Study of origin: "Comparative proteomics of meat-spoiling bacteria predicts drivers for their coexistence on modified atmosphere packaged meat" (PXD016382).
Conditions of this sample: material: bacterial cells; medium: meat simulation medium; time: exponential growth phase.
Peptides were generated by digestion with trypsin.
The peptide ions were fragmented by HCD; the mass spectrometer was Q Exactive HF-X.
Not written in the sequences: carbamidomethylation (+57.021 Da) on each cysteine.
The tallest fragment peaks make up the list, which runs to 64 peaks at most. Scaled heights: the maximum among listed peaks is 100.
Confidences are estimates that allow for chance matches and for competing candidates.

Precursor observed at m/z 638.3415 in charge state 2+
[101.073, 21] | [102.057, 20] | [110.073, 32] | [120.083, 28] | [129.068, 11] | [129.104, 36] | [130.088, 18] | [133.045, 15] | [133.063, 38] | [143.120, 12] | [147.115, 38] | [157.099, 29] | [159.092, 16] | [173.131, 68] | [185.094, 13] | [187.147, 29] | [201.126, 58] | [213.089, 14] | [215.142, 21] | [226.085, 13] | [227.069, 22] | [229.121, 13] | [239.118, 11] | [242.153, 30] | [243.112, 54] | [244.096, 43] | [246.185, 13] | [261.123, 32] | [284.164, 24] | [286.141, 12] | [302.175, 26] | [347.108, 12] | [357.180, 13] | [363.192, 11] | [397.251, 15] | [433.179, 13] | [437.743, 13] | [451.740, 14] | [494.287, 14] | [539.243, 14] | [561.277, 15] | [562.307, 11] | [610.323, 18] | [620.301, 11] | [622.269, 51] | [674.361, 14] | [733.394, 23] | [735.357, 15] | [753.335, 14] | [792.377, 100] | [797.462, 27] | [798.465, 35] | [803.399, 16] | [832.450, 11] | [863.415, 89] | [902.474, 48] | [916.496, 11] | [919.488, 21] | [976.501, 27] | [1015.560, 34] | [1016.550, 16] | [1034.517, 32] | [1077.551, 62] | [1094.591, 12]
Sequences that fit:
1. PDGYKIEVIQN, probability 99%
Error: +13.9 ppm
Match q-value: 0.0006
From protein: Aldoketomutase (RAK27_08450, A0AAW9JYW8)
Taxon: Carnobacterium maltaromaticum
Neutral mass: 1274.668 Da
Cleavage: one end was not made by the enzyme
Marked peaks:
[101.073, 21] (imm. Q) | [102.057, 20] (imm. E) | [110.073, 32] (?) | [120.083, 28] (?) | [129.068, 11] (?) | [129.104, 36] (?) | [130.088, 18] (?) | [133.045, 15] (?) | [133.063, 38] (y1) | [143.120, 12] (?) | [147.115, 38] (?) | [157.099, 29] (?) | [159.092, 16] (?) | [173.131, 68] (?) | [185.094, 13] (a2) | [187.147, 29] (?) | [201.126, 58] (?) | [213.089, 14] (b2) | [215.142, 21] (?) | [226.085, 13] (?) | [227.069, 22] (?) | [229.121, 13] (?) | [239.118, 11] (?) | [242.153, 30] (?) | [243.112, 54] (y2-H2O) | [244.096, 43] (y2-NH3) | [246.185, 13] (?) | [261.123, 32] (y2) | [284.164, 24] (?) | [286.141, 12] (?) | [302.175, 26] (?) | [347.108, 12] (?) | [357.180, 13] (y3-NH3) | [363.192, 11] (?) | [397.251, 15] (?) | [433.179, 13] (b4) | [437.743, 13] (?) | [451.740, 14] (b8++) | [494.287, 14] (?) | [539.243, 14] (?) | [561.277, 15] (b5) | [562.307, 11] (?) | [610.323, 18] (?) | [620.301, 11] (?) | [622.269, 51] (?) | [674.361, 14] (b6) | [733.394, 23] (?) | [735.357, 15] (?) | [753.335, 14] (?) | [792.377, 100] (?) | [797.462, 27] (?) | [798.465, 35] (?) | [803.399, 16] (b7) | [832.450, 11] (?) | [863.415, 89] (?) | [902.474, 48] (b8) | [916.496, 11] (?) | [919.488, 21] (?) | [976.501, 27] (?) | [1015.560, 34] (b9) | [1016.550, 16] (?) | [1034.517, 32] (?) | [1077.551, 62] (?) | [1094.591, 12] (?)